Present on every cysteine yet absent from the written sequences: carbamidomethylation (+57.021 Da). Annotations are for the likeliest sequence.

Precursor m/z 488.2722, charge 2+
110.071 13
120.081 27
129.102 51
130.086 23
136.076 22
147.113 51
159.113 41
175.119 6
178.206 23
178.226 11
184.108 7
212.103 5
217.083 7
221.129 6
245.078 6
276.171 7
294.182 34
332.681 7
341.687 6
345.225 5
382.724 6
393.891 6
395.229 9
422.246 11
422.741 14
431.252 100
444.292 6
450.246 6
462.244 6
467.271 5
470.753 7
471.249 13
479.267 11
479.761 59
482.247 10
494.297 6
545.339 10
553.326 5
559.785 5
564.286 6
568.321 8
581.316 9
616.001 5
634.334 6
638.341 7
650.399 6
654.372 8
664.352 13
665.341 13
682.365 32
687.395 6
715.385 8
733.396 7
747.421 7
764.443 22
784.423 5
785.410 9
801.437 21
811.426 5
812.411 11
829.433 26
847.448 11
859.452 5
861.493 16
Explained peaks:
imm F 120.081
y1-H2O 129.102
y1-NH3 130.086
y1 147.113
a2 184.108
b2 212.103
y2-H2O 276.171
y2 294.182
b6-H2O++ 332.681
b6++ 341.687
y6++ 382.724
y3 395.229
y7-H2O++ 422.246
y7-NH3++ 422.741
y7++ 431.252
internal PNRV 467.271
p-H2O++ 479.267
p-NH3++ 479.761
b4 482.247
y4 494.297
b5-NH3 564.286
internal PNRVT 568.321
b5 581.316
y5 650.399
a6 654.372
b6-H2O 664.352
b6-NH3 665.341
b6 682.365
internal PNRVTF 715.385
y6-NH3 747.421
y6 764.443
a7 801.437
b7-H2O 811.426
b7-NH3 812.411
b7 829.433
y7 861.493
Best match: NPNRVTFK
Match confidence: 99%
Also possible: none
Modifications: none
Matched intensity: 72%
Bond coverage: 7 of 7

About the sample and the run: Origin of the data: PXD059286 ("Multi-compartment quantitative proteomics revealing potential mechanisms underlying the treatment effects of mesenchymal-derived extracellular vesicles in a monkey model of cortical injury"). The sample was taken from Macaca mulatta. Conditions of this sample: material: depleted plasma; health: cortical injury of primary motor cortex; time: 14 days after injury (before second infusion). The peptides result from digestion with trypsin. Spectra were acquired by HCD fragmentation; the instrument was Orbitrap Fusion Lumos.